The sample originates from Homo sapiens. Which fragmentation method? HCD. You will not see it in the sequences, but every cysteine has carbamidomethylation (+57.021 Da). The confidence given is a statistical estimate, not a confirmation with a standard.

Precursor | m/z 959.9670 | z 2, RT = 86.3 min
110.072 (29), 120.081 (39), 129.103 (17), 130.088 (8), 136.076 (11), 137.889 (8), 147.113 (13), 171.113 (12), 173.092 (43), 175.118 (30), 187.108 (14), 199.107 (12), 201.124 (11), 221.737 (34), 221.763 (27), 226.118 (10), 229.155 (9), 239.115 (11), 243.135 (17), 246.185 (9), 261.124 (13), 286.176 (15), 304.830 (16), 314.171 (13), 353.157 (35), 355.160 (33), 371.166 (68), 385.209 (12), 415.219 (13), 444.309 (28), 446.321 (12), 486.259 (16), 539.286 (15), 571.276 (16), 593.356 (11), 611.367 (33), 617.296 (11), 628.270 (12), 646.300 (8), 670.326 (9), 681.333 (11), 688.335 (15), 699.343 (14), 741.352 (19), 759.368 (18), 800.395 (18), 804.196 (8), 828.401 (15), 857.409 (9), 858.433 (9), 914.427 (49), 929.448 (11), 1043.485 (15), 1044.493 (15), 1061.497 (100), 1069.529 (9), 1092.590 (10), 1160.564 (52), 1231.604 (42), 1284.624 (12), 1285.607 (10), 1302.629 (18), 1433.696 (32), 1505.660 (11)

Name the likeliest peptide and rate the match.
TAIEAMAAVFGGTQSLHTN
Assignment confidence: very high

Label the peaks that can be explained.
110.07 [imm. H]; 120.08 [imm. F]; 171.11 [internal AV]; 173.09 [b2]; 201.12 [internal SL]; 239.12 [internal HT]; 243.14 [internal IE]; 286.18 [b3]; 314.17 [internal AIE]; 353.16 [y3-H2O]; 371.17 [y3]; 385.21 [internal AIEA]; 415.22 [b4]; 486.26 [b5]; 571.28 [y5]; 617.30 [b6]; 670.33 [b7-H2O]; 681.33 [y6-H2O]; 688.34 [b7]; 699.34 [y6]; 741.35 [b8-H2O]; 759.37 [b8]; 800.40 [y7]; 857.41 [y8]; 858.43 [b9]; 914.43 [y9]; 1043.49 [y10-H2O]; 1044.49 [y10-H2O isotope]; 1061.50 [y10]; 1160.56 [y11]; 1231.60 [y12]; 1284.62 [y13-H2O]; 1285.61 [y13-NH3]; 1302.63 [y13]; 1433.70 [y14]